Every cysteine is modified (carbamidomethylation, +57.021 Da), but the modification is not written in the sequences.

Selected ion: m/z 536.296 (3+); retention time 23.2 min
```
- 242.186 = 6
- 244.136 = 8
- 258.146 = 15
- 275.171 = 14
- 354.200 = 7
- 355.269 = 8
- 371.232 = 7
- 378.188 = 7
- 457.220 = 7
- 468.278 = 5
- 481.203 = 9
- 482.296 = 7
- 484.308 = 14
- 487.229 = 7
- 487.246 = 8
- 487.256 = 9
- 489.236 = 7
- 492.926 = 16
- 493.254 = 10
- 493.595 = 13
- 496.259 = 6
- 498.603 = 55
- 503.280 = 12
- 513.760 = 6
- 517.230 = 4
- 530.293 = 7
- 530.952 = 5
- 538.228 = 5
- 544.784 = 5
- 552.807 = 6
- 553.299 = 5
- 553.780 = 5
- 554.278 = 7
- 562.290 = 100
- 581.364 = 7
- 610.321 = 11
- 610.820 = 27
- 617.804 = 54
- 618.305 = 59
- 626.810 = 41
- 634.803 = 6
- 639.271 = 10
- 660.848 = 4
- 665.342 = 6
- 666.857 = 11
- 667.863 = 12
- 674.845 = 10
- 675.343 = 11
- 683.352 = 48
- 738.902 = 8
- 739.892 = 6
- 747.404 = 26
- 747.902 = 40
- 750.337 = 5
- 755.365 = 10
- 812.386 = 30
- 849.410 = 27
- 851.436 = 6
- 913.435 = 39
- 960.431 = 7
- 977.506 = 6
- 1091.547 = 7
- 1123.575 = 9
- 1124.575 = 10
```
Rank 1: IKIEPITGHDLDQK (99%)
Modified residues: none; Backbone bonds with an ion: 11 of 13; Measured neutral mass: 1605.866 Da; Order not shown by the fragments: L11-D12, Q13-K14
Assignments:
275.171 → y2
503.280 → y4
618.305 → y5
755.365 → y6
378.188 → y6++
812.386 → y7
913.435 → y8
457.220 → y8++
513.760 → y9++
1123.575 → y10
562.290 → y10++
626.810 → y11++
683.352 → y12++
747.404 → y13++
498.603 → y13+++
242.186 → b2
355.269 → b3
484.308 → b4
581.364 → b5
552.807 → b10++
666.857 → b12++
258.146 → y2-NH3
553.780 → y10-NH3++
617.804 → y11-H2O++
674.845 → y12-NH3++
530.293 → precursor-H2O+++
468.278 → int KIEP
481.203 → int HDLD
675.343 → y12-NH3++ iso1
747.902 → y13++ iso1
1124.575 → y10 iso1

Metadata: Species of origin: Flavobacterium sp. F52. Recorded for this sample: strain: DSM2064 (UW101); material: whole cells; medium: minimal A medium with xyloglucan. The enzyme used for digestion was trypsin. MS used: Orbitrap Fusion.